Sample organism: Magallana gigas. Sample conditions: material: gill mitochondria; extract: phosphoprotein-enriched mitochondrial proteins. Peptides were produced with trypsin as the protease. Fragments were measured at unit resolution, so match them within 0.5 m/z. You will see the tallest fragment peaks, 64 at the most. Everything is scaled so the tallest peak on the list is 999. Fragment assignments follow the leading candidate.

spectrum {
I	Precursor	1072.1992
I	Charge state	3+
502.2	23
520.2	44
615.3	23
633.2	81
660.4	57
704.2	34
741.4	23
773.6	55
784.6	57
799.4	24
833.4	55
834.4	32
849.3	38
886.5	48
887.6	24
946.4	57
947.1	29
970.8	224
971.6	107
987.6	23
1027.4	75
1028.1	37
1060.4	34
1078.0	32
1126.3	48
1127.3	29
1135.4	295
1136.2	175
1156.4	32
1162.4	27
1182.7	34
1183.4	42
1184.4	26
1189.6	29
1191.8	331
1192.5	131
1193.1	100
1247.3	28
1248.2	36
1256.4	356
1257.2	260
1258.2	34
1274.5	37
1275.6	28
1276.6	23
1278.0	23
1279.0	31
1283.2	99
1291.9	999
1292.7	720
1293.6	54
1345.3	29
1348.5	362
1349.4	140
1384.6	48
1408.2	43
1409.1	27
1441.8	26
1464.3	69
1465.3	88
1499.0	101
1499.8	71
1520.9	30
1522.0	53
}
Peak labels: 502.2 = b5-H2O; 520.2 = b5; 615.3 = b6-H2O; 633.2 = b6; 660.4 = y5; 773.6 = y6; 833.4 = b8; 834.4 = b8 isotope; 886.5 = y7; 887.6 = y7 isotope; 946.4 = b9; 970.8 = y16 2+; 987.6 = y8; 1135.4 = y19 2+; 1162.4 = b11; 1189.6 = y10; 1191.8 = y20 2+; 1256.4 = y21 2+; 1278.0 = b23 2+; 1291.9 = y22 2+; 1348.5 = y23 2+; 1464.3 = b26 2+; 1499.0 = y26 2+; 1520.9 = b27 2+
Proposed sequence: AFDDAIAELDTLNEESYKDSTLIMQLLR (confidence 99%)
Modified residues: none
Precursor mass error: +0.2 ppm
Backbone bonds with an ion: 15 of 27
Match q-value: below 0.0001